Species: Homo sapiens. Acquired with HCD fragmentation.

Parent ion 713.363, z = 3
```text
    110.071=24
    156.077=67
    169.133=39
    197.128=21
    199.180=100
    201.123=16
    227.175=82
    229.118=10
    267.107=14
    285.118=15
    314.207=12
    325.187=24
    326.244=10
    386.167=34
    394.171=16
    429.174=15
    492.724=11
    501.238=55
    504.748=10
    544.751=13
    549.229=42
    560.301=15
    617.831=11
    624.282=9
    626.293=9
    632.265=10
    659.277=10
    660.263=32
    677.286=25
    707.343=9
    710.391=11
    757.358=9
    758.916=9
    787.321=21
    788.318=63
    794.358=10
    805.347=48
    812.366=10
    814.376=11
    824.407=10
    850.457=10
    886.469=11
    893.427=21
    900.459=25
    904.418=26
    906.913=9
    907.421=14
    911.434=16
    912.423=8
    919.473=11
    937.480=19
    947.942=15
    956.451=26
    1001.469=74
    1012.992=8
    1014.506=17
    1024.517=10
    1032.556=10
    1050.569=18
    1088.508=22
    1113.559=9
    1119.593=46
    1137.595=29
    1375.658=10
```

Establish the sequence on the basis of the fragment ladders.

Converting the precursor at m/z 713.363 (3+) to neutral mass gives 2137.067 Da.

Starting from water plus a proton (19.018), the y series reads from the C-terminus:
y1 156.077: +137.059 = H
y2 285.118: +129.041 = E
y3 386.167: +101.049 = T
y4 549.229: +163.062 = Y
y5 677.286: +128.057 = Q
y6 805.347: +128.061 = Q
y7 904.418: +99.071 = V
y8 1001.469: +97.051 = P
y9 1088.508: +87.039 = S
y(n) 1375.658: +287.150 = tentatively M + R, order unknown
From the last y ion to the intact peptide (MH+): 762.42 = an open gap

b-ion ladder, read starting at the N-terminus, from a single proton (1.007):
b2 227.175: +226.168 = maybe L/I + L/I
b3 326.244: +99.069 = V
b(n) 850.457: +524.213 = an open gap
b(n) 937.480: +87.023 = S
b(n) 1050.569: +113.089 = L/I
b(n) 1137.595: +87.026 = S

Across the two ladders, b 326.244 to the complement of y 1375.658: 437.18 = an open gap
Across the two ladders, b 850.457 to the complement of y 1375.658: 87.03 = S

That gives [gap 226.168]V[gap 437.18]SSLSPVQQYTEH; these steps do not settle the rest. Read L as L or I.

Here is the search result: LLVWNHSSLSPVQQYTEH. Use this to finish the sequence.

The gap of 226.168 is LL, calculated 226.168.
The gap of 437.18 is WNH, calculated 437.181.
Calculated mass 2137.059 Da; observed 2137.067 Da.

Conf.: 99%
Peak assignments: 110.071 (imm. H) | 156.077 (y1) | 169.133 (PV-CO internal) | 197.128 (PV internal) | 199.180 (a2) | 201.123 (SL internal) | 227.175 (b2) | 267.107 (y2-H2O) | 285.118 (y2) | 325.187 (PVQ internal) | 326.244 (b3) | 386.167 (y3) | 394.171 (y6-H2O^2) | 492.724 (y8-NH3^2) | 501.238 (y8^2) | 544.751 (y9^2) | 549.229 (y4) | 560.301 (b10-H2O^2) | 617.831 (b11^2) | 659.277 (y5-H2O) | 660.263 (y5-NH3) | 677.286 (y5) | 788.318 (y6-NH3) | 805.347 (y6) | 850.457 (b7) | 904.418 (y7) | 906.913 (y15^2) | 907.421 (y15^2 iso1) | 919.473 (b8-H2O) | 937.480 (b8) | 947.942 (y16-NH3^2) | 956.451 (y16^2) | 1001.469 (y8) | 1012.992 (y17^2) | 1032.556 (b9-H2O) | 1050.569 (b9) | 1088.508 (y9) | 1119.593 (b10-H2O) | 1137.595 (b10) | 1375.658 (y12)